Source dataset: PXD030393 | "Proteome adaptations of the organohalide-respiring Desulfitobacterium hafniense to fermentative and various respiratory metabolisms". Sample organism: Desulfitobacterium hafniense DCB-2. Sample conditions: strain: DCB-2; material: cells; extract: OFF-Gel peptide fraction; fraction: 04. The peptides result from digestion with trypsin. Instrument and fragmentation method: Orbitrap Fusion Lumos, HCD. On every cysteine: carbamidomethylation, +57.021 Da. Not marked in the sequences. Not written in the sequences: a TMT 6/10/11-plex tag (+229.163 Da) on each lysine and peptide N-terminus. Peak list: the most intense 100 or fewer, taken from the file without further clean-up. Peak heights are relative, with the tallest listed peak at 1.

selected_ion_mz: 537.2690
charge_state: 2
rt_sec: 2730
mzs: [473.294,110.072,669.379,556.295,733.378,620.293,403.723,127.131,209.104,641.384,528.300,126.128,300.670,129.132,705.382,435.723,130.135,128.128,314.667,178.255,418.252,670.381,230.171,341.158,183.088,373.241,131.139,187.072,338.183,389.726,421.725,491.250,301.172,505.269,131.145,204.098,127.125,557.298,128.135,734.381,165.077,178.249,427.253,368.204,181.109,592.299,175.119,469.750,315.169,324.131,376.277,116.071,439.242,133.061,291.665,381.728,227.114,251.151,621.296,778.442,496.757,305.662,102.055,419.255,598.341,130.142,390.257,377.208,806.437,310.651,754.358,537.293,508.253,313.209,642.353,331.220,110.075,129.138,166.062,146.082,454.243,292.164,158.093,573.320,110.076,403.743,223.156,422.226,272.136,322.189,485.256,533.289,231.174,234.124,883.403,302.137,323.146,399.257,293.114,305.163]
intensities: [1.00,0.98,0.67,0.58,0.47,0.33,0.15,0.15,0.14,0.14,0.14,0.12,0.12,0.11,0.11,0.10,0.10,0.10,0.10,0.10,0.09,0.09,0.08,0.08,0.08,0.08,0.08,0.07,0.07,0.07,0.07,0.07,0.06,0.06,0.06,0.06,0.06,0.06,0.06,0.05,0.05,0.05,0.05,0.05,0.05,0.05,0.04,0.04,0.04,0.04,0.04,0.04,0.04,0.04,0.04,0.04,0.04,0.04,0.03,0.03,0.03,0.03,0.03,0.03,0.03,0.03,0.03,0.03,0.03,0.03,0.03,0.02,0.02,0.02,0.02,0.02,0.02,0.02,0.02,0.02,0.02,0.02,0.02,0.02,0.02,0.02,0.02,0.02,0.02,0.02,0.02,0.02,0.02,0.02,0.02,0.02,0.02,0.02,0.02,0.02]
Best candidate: M[Oxidation]NELHAN (0.99)
Modifications: oxidation on M1
Formula: C41[13C]4H73N12[15N]O15S
Mass error: +5.6 ppm
Bonds covered: 6 of 6
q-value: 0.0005
Taxon: Desulfitobacterium hafniense
Neutral mass: 1072.523 Da
Peptide ends: one end was not made by the enzyme
Annotation:
- imm. E, 102.06
- imm. H, 110.07
- reporter ion, 126.13
- reporter ion, 127.13
- reporter ion, 127.13
- reporter ion, 128.13
- reporter ion, 128.14
- reporter ion, 129.13
- reporter ion, 129.14
- reporter ion, 130.14
- reporter ion, 130.14
- reporter ion, 131.14
- reporter ion, 131.15
- y1, 133.06
- y2-NH3, 187.07
- y2, 204.10
- whole tag, 230.17
- whole tag isotope, 231.17
- internal LHA, 322.19
- y3-H2O, 323.15
- y3-NH3, 324.13
- y3, 341.16
- b1, 377.21
- b2-CH4SO, 427.25
- b5^2, 435.72
- y4, 454.24
- b2, 491.25
- p-CH4SO^2, 505.27
- b3-CH4SO, 556.30
- b3-CH4SO isotope, 557.30
- a3, 592.30
- b3, 620.29
- b3 isotope, 621.30
- b4-CH4SO, 669.38
- b4-CH4SO isotope, 670.38
- a4, 705.38
- b4, 733.38
- b4 isotope, 734.38
- b5-CH4SO, 806.44